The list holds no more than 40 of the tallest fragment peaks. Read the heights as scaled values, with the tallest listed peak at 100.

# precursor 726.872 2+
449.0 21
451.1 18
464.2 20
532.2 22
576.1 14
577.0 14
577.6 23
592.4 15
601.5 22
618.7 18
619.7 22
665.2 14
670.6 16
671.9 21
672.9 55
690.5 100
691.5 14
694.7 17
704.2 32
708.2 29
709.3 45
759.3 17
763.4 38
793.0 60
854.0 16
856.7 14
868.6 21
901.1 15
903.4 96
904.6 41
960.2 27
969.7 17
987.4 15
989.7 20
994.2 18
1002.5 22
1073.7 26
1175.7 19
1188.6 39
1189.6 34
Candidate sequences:
  TYDAVNVIIDAMK, probability 99%
PTMs: none | Calculated monoisotopic mass: 1451.7330 Da | Intensity explained: 48% | Bonds covered: 8 of 12 | Specificity: one end was not made by the enzyme | Order not fixed by the main ion series: T1-Y2, N6-V7, D10-A11, M12-K13
What each peak is: {"b(4)": 451.1, "y(4)": 464.2, "b(5)-H2O": 532.2, "y(5)": 577.6, "y(6)": 690.5, "y(6) isotope": 691.5, "b(7)": 763.4, "y(8)": 903.4, "y(8) isotope": 904.6, "b(9)": 989.7, "y(9)": 1002.5, "y(10)": 1073.7, "b(11)": 1175.7, "y(11)": 1188.6, "y(11) isotope": 1189.6}

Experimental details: The study characterises the proteome of decellularized normal human breast tissue extracellular matrix and the tissue matrix gel hydrogel derived from it, to check that the hydrogel preserves native matrix proteins, especially collagens. Breast tissue from two mastectomy patients was decellularized, freeze-dried and analysed by LC-MS/MS. These runs cover the decellularized matrix samples. Conditions of this sample: organism: Homo sapiens; material: decellularized breast tissue extracellular matrix; method: nanoLC-MS/MS, LTQ-Orbitrap Elite. The digestion used trypsin. Note that fragmentation was by CID. MS2 resolution: low (0.5 m/z tolerance).